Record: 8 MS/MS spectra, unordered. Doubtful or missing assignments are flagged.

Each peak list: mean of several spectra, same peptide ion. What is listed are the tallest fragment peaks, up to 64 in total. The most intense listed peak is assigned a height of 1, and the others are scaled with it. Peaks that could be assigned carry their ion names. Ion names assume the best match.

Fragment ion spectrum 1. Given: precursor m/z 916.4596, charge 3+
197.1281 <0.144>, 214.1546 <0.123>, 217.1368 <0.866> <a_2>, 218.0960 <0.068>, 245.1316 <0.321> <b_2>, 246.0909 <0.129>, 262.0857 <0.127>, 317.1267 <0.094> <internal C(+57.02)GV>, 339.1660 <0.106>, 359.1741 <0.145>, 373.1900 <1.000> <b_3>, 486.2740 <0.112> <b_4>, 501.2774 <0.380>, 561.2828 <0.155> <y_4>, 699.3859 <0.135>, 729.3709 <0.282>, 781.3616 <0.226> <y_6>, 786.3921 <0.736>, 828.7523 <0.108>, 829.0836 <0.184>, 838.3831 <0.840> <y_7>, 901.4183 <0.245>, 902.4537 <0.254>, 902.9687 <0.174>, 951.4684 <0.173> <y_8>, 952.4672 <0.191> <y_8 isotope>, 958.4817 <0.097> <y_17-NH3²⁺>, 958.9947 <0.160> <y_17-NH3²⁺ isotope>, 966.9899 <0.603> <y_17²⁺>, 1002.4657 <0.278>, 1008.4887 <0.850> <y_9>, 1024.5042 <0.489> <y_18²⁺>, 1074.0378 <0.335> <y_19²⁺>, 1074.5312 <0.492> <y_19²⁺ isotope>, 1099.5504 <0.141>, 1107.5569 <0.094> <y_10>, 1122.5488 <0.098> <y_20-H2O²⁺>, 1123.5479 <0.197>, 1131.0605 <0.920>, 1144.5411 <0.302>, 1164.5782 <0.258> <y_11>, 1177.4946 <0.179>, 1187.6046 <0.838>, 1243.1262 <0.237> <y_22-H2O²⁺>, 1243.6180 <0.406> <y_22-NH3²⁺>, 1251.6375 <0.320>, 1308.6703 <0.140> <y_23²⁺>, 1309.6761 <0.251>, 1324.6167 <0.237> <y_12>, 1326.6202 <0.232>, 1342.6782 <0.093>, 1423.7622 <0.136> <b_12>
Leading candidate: MLQLN(+0.98)VDERPLIC(+57.02)GVGLGGYWAER - 99%
PTMs: deamidation on N5 and carbamidomethylation on C13 | Share of listed intensity explained: 55% | Bond coverage: 15 of 23

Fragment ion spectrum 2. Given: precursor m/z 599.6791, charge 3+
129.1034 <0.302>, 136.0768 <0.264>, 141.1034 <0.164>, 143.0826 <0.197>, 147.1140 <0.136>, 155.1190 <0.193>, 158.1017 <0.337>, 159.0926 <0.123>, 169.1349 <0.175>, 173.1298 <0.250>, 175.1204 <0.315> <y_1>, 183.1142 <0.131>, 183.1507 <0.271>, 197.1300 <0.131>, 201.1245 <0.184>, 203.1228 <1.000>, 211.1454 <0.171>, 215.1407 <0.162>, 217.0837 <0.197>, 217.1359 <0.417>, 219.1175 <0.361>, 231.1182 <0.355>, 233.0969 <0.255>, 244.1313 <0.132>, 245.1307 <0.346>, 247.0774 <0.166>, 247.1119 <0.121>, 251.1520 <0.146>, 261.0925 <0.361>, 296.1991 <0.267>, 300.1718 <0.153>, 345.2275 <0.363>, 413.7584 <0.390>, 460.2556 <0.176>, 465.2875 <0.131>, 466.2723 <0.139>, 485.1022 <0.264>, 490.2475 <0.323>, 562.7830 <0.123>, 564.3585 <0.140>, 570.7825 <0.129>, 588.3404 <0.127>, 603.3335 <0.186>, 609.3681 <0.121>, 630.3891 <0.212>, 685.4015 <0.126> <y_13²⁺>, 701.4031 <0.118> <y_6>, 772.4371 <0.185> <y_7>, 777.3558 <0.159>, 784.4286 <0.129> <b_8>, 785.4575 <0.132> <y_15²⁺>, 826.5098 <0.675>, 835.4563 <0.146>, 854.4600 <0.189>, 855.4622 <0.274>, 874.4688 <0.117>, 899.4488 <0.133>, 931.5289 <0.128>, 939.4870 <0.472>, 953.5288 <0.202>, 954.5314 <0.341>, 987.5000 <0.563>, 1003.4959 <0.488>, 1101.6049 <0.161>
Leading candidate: LNSLLDGALKAGLNEIR - 90%
PTMs: none | Share of listed intensity explained: 7% | Bond coverage: 6 of 16

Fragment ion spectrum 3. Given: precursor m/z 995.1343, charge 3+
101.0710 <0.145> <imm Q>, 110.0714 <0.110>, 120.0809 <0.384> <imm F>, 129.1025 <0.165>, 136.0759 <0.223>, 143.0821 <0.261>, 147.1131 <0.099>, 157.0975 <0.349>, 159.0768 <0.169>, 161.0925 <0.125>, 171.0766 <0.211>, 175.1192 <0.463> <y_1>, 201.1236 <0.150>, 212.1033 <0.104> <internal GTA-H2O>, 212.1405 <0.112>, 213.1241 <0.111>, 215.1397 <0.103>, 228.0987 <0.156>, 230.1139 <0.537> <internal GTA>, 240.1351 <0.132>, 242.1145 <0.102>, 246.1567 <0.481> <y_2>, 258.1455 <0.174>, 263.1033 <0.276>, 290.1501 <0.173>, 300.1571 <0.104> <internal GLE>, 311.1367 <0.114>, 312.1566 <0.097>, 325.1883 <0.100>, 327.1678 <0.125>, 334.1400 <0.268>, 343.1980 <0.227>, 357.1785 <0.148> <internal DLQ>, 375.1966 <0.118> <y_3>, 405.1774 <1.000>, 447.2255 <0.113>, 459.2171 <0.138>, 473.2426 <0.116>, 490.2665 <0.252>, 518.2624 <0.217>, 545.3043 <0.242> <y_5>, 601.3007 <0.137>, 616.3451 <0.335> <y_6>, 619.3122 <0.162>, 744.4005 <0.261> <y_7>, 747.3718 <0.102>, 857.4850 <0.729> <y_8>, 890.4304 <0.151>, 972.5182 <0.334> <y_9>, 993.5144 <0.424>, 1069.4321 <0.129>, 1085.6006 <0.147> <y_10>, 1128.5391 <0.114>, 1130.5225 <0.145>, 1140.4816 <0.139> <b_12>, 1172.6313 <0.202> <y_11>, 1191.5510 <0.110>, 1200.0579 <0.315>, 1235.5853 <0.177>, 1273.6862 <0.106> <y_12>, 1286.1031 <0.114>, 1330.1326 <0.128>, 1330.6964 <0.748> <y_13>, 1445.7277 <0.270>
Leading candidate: MGTAAAGSNMTFSPSQNGTSLDLQAGLEAR - 90%
PTMs: none | Share of listed intensity explained: 40% | Bond coverage: 13 of 29

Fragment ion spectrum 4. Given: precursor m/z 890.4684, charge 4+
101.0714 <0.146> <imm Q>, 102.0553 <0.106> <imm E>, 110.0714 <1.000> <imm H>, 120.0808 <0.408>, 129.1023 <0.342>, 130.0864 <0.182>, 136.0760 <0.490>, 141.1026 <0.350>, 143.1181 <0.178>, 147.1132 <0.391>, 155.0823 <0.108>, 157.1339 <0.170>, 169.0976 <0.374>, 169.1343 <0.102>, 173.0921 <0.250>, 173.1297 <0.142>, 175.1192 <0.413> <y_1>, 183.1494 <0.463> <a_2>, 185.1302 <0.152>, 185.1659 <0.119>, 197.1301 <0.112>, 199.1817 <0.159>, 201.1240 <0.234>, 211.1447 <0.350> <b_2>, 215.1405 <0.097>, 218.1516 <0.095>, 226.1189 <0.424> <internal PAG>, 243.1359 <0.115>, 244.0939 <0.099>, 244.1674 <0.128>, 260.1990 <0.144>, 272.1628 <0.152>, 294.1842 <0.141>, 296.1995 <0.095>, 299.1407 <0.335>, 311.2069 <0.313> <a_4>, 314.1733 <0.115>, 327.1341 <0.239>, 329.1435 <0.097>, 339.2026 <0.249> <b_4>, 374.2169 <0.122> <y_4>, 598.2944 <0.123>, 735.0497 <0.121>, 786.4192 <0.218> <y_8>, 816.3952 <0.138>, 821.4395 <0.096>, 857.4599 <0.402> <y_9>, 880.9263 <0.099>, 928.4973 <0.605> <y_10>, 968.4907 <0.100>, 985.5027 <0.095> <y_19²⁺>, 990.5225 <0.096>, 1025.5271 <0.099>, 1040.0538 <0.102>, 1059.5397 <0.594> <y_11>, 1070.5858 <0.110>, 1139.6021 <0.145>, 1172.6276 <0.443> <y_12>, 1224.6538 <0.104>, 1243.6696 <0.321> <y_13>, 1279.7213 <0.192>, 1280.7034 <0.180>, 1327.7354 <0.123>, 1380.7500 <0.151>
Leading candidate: LPAGLSSQILLQRPDIM(+15.99)EAEHALMAANANIGAAR - 90%
PTMs: oxidation on M17 | Share of listed intensity explained: 44% | Bond coverage: 11 of 33

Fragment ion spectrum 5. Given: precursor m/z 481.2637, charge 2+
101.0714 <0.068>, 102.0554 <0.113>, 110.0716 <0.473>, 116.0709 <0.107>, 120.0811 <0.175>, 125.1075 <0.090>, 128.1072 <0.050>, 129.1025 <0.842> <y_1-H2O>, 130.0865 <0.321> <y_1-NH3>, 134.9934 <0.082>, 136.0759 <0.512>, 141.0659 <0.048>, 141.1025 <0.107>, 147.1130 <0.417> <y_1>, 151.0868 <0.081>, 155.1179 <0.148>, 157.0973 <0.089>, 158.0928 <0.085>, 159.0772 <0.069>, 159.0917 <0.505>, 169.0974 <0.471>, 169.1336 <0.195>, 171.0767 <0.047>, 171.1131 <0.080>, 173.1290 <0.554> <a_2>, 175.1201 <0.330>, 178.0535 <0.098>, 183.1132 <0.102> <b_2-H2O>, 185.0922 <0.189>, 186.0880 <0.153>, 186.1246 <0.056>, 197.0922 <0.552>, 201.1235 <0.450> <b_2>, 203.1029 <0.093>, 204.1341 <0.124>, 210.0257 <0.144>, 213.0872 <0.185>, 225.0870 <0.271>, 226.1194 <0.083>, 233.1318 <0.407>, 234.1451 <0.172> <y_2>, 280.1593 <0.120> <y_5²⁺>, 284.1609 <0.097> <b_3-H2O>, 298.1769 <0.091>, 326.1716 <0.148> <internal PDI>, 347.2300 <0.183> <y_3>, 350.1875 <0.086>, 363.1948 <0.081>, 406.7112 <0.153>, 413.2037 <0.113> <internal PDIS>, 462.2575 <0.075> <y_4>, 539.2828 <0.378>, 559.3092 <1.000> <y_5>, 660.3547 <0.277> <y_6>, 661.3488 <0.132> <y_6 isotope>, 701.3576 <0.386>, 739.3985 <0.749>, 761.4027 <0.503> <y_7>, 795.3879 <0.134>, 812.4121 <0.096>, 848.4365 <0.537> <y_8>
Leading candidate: LSTTPDISK - 99%
PTMs: none | Share of listed intensity explained: 42% | Bond coverage: 8 of 8

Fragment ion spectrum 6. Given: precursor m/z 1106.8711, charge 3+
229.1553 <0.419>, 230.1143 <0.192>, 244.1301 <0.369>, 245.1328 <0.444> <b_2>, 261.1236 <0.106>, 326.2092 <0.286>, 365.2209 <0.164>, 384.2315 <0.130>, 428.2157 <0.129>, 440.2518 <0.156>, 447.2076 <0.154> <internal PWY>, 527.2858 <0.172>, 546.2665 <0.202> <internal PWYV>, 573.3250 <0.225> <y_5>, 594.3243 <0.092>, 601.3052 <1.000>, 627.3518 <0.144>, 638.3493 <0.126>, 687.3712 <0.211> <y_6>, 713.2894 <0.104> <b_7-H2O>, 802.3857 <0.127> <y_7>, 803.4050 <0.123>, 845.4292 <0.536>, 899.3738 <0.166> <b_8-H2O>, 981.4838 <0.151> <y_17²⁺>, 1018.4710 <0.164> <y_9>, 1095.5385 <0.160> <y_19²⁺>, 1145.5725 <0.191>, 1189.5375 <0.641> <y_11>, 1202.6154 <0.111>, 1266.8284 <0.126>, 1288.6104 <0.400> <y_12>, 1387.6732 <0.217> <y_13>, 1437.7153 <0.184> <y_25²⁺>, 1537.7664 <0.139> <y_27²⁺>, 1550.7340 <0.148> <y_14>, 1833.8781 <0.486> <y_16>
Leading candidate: LMAEN(+0.98)GNWLVEVKPWYVVGNTDDNPDITK - 65%; or LMAENGN(+0.98)WLVEVKPWYVVGNTDDNPDITK - 25%

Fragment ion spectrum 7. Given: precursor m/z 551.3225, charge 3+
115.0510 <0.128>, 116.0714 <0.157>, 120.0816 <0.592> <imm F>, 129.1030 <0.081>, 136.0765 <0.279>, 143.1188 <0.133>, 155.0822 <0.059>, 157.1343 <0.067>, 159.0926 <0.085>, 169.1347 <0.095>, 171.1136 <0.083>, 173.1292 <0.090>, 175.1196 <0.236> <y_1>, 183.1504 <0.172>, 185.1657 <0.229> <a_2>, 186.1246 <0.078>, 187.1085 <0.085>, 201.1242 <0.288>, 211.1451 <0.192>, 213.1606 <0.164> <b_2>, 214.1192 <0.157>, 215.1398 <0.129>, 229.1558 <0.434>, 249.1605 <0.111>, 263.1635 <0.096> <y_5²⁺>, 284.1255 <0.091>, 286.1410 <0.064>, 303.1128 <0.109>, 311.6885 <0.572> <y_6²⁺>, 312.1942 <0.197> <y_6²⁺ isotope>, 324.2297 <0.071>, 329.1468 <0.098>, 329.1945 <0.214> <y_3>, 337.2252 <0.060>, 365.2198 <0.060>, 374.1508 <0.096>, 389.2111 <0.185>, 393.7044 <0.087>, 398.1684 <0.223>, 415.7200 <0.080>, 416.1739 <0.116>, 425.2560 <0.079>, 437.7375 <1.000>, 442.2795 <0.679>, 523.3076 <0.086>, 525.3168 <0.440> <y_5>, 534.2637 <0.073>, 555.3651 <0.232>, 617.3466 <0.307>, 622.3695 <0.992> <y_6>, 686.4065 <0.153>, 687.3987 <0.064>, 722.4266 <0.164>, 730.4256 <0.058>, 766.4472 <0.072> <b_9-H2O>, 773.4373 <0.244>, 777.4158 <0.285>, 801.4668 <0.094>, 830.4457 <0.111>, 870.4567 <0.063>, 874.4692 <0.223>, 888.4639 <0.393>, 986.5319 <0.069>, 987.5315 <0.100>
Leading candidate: LVLATGASAFVPPVPGR - 90%
PTMs: none | Share of listed intensity explained: 30% | Bond coverage: 5 of 16

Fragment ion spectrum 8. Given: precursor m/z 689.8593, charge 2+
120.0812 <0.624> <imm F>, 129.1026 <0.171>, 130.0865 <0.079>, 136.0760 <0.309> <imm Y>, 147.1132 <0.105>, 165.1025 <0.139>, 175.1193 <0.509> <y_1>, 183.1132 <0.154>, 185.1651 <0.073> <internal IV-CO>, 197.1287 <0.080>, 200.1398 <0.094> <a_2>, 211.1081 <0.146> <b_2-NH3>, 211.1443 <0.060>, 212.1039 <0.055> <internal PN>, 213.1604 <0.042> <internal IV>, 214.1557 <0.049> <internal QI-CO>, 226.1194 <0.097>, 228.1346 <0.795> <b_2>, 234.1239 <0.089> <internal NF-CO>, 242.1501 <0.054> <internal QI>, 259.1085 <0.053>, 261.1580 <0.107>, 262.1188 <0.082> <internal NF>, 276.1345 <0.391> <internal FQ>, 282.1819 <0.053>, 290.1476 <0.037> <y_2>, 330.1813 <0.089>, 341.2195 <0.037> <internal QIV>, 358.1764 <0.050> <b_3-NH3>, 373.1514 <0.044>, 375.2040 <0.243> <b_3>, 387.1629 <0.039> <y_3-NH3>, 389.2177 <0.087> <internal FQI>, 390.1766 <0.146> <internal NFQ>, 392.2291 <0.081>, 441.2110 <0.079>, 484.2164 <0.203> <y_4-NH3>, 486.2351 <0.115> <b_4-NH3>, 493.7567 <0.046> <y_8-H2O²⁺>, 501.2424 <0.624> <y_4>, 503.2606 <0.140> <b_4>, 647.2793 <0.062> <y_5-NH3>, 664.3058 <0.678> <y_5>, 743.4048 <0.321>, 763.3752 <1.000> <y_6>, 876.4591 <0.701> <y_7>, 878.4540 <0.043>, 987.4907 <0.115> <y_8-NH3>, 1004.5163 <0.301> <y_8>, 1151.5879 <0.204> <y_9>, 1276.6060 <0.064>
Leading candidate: LNFQIVYPNDR - 99%
PTMs: none | Share of listed intensity explained: 82% | Bond coverage: 8 of 10

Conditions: Source organism: Escherichia coli. Fragmentation | HCD.